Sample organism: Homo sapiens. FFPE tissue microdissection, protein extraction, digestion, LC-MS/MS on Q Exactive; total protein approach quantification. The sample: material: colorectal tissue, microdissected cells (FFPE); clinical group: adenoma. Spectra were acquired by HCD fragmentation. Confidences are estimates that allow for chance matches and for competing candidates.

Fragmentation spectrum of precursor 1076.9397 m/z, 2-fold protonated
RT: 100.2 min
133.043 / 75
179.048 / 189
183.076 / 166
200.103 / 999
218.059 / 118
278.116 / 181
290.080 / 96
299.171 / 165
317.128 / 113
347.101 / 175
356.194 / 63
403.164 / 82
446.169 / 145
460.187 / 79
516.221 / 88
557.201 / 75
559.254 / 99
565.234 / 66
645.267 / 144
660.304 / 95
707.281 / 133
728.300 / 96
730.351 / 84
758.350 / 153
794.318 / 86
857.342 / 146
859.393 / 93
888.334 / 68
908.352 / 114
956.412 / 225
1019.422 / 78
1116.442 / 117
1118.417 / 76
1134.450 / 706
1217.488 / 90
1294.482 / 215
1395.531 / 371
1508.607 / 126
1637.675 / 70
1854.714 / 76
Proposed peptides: {"AQVGC(cam)EITC(cam)PENSHYEVC(cam)": 0.99}
PTMs: carbamidomethylation on C5, carbamidomethylation on C9 and carbamidomethylation on C18
Chemical formula: C87H133N25O33S3
Calculated mass: 2151.8660 Da
Precursor mass error: -0.5 ppm
Backbone bonds with an ion: 13 of 17
Observed mass: 2151.865 Da
Residues whose order the peaks leave open: A1-Q2, P10-E11, H14-E16
Annotated peaks: 133.04 is immonium C(cam), 179.05 is y1+, 183.08 is b2-NH3+, 200.10 is b2+, 218.06 is internal-GC(cam), 278.12 is y2+, 290.08 is internal-C(cam)E, 299.17 is b3+, 317.13 is internal-VGC(cam), 347.10 is internal-GC(cam)E, 356.19 is b4+, 403.16 is internal-C(cam)EI, 446.17 is internal-VGC(cam)E, 460.19 is internal-GC(cam)EI, 516.22 is b5+, 565.23 is internal-PENSH, 645.27 is b6+, 707.28 is y5+, 728.30 is internal-PENSHY, 730.35 is a7+, 758.35 is b7+, 794.32 is y6+, 859.39 is b8+, 908.35 is y7+, 1019.42 is b9+, 1116.44 is y9-H2O+, 1134.45 is y9+, 1294.48 is y10+, 1395.53 is y11+, 1508.61 is y12+, 1637.68 is y13+, 1854.71 is y15+